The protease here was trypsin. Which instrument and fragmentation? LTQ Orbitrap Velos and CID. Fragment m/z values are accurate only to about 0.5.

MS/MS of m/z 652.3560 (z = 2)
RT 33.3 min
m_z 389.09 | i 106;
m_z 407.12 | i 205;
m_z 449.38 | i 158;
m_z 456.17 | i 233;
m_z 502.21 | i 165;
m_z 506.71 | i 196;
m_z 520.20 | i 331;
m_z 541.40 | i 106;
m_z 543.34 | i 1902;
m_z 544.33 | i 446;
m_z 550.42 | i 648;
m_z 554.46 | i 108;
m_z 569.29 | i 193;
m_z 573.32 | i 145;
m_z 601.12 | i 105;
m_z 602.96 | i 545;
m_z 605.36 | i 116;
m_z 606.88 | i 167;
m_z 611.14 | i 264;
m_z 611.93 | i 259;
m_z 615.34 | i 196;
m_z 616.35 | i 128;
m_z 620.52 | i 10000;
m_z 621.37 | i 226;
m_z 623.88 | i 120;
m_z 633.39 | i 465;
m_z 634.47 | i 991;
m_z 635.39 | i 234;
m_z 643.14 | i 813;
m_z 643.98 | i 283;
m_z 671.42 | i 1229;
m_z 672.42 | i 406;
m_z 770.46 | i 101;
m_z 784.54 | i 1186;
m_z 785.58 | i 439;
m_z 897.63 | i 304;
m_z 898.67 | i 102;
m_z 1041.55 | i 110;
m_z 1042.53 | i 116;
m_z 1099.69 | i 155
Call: GM[+15.9949]SDIIKPALSR - 0.99
Modifications: oxidation on M2; Calculated monoisotopic mass: 1302.6966 Da; Precursor mass error: +0.7 ppm; Explained intensity: 36%; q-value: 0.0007; Observed mass: 1302.697 Da; Order not shown by the fragments: G1-M2, S3-D4, P8-L10, S11-R12
Identified fragments: 407.12 (b4), 520.20 (b5), 543.34 (y5), 544.33 (y5 13C), 550.42 (y10^2), 633.39 (b6), 643.14 (parent-H2O^2), 671.42 (y6), 672.42 (y6 13C), 784.54 (y7), 785.58 (y7 13C), 897.63 (y8), 898.67 (y8 13C), 1042.53 (b10)